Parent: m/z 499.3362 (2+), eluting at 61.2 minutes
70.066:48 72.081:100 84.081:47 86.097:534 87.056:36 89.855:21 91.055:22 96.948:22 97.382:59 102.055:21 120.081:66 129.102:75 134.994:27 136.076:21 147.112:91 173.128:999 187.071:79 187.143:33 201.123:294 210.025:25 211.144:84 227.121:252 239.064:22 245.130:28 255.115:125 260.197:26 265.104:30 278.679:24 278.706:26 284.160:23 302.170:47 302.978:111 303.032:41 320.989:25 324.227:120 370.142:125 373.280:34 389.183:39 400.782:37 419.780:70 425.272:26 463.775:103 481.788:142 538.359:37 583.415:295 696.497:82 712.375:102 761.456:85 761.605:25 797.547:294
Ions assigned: immonium P = 70.066, immonium K-17 = 84.081, immonium L/I = 86.097, y1-18 = 129.102, y1 = 147.112, a2 = 173.128, b2 = 201.123, int(LP) = 211.144, y2 = 260.197, b3-18 = 284.160, b3 = 302.170, int(LPL) = 324.227, y3 = 373.280, int(ITLP) = 425.272, y5 = 583.415, y6 = 696.497, y7 = 797.547
Call: SITLPLIIK
ID confidence: 99%
Competing matches: -
Chemical formula: C48H88N10O12
Theoretical neutral mass: 996.6583 Da
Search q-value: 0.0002
From protein: Trafficking protein particle complex II-specific subunit 120 (TRS120, Q04183)
Position in protein: 780-788
Precursor neutral mass: 996.658 Da
Residues whose order the peaks leave open: S1-I2, P5-L6

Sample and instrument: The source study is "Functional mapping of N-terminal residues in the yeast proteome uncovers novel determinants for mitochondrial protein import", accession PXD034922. Taxon: Saccharomyces cerevisiae. The study tests whether N-terminal acetyltransferases NatA, NatB and NatC bind translating ribosomes that make specific sets of proteins, especially mitochondrial precursors for NatC. Protein A-tagged catalytic subunits (Ard1p, Nat3p, Mak3p) were immunoprecipitated by selective translating ribosome affinity purification, with an untagged strain as control. Co-purified proteins were identified by label-free LC-MS/MS in two independent experiments. Experimental condition: strain: BY4741; material: cells; genotype: MAK3-protein A tagged; treatment: bait Mak3p (NatC); extract: IgG affinity purification of translating ribosomes (sel-TRAP). Protease used: trypsin. MS2 spectra: HCD, acquired on Q Exactive.